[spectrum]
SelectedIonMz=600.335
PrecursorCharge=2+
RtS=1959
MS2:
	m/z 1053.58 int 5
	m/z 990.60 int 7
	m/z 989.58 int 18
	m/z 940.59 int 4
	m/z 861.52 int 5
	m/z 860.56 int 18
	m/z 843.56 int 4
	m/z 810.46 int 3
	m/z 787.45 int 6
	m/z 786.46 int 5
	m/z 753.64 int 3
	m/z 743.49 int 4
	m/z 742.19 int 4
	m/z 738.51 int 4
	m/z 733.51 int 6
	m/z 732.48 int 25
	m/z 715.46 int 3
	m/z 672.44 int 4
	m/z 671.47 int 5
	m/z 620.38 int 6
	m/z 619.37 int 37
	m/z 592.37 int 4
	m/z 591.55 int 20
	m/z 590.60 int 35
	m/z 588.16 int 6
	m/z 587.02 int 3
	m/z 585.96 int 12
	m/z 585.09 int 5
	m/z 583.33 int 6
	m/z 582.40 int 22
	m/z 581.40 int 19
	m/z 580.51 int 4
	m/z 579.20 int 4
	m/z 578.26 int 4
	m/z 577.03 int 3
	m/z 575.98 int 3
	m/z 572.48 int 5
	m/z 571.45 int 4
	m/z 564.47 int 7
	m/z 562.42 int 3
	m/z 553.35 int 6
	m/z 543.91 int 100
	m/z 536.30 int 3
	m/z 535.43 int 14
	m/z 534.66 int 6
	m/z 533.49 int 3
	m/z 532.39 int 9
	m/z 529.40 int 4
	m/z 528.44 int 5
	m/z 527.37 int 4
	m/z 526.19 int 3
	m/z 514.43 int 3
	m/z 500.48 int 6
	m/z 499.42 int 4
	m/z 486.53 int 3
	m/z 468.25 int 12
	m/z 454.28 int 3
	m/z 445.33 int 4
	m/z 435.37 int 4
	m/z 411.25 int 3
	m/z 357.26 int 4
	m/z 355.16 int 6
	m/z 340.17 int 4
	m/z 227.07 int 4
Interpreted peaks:
- 445.33: y4
- 532.39: y5
- 619.37: y6
- 732.48: y7
- 860.56: y8
- 989.58: y9
- 543.91: y10^2
- 340.17: b3
- 468.25: b4
- 581.40: b5
- 940.59: b9
- 1053.58: b10
- 357.26: y3-NH3
- 514.43: y5-H2O
- 715.46: y7-NH3
- 843.56: y8-NH3
- 738.51: b7-NH3
- 553.35: a5
- 533.49: y5 iso1
- 620.38: y6 iso1
- 733.51: y7 iso1
- 861.52: y8 iso1
- 990.60: y9 iso1
Possible sequences:
- LPEQISSANLK | 99%
Molecular formula: C52H90N14O18
Calculated mass: 1198.6558 Da
Matched intensity: 55%
Observed mass: 1198.655 Da
Stretches of unproven order: A8-N9

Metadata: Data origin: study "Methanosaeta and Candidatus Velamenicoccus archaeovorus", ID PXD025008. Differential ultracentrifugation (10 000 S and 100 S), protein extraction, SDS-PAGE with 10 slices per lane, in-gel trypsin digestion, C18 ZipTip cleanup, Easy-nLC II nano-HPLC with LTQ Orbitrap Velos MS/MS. Sample details: run type: fraction series; organism: Methanosaeta and Candidatus Velamenicoccus archaeovorus (enrichment culture); material: cells; medium: methanogenic medium with limonene as carbon source; fraction: gel slice 10. The digesting enzyme was trypsin. Fragment spectra were generated by CID and measured on LTQ Orbitrap Velos. Fragment masses are of low resolution, good to about 0.5 m/z.